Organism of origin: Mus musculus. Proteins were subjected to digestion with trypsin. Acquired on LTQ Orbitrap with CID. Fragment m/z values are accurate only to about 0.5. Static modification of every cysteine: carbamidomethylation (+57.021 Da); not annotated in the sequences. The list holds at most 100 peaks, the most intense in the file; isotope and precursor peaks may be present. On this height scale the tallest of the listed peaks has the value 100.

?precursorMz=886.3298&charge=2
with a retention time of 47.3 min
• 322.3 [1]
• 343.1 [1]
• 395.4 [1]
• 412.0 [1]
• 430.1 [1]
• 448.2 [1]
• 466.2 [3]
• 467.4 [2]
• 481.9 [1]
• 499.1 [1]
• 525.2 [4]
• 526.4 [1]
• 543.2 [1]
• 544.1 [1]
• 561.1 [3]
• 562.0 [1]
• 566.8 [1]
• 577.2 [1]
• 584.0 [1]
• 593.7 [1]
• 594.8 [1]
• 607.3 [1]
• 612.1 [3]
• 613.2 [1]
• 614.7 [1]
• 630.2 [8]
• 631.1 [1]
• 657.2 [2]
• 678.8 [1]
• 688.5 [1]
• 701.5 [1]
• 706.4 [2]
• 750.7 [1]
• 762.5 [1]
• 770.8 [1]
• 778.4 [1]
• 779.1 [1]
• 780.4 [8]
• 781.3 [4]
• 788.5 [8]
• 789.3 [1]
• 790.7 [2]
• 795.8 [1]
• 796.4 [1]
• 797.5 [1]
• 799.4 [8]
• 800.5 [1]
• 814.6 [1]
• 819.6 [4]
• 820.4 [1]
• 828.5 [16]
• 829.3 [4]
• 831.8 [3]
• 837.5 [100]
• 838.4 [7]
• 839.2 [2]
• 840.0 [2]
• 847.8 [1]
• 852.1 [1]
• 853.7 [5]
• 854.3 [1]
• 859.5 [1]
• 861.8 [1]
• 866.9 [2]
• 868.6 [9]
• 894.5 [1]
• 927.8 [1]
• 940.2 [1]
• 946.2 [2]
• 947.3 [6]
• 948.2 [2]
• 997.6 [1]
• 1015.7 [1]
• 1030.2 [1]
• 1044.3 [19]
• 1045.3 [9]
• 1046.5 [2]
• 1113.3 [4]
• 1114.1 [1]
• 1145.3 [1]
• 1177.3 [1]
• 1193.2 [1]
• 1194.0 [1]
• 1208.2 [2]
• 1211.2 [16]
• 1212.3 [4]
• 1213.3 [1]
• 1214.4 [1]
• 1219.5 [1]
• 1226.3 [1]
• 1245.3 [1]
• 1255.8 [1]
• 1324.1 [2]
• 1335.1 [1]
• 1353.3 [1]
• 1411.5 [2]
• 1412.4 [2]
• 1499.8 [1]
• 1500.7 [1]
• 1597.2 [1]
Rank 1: SSWSLS[Phospho]PS[Phospho]PGCSGFR (confidence 98%)
Chemical formula: C69H104N20O29P2S | Calculated mass: 1770.6474 Da | Precursor error: -1.3 ppm | Matched intensity: 61% | Protein: Serine/threonine-protein kinase 11-interacting protein (Stk11ip, Q3TAA7) | Position in protein: 756-770 | Measured neutral mass: 1770.645 Da | Order not shown by the fragments: S4-L5, P9-C11, S12-R15
Peak annotations:
- y4, 466.2
- b5, 561.1
- b5 iso1, 562.0
- b6-H3PO4, 630.2
- b6-H3PO4 iso1, 631.1
- y12-H3PO4++, 657.2
- y12++, 706.4
- y7, 780.4
- y7 iso1, 781.3
- y13++, 799.4
- parent-H3PO4++, 837.5
- y9-H3PO4, 946.2
- y8, 947.3
- y8 iso1, 948.2
- y9, 1044.3
- y9 iso1, 1045.3
- y10-H3PO4, 1113.3
- y10-H3PO4 iso1, 1114.1
- y10, 1211.2
- y10 iso1, 1212.3
- y12, 1411.5
- y12 iso1, 1412.4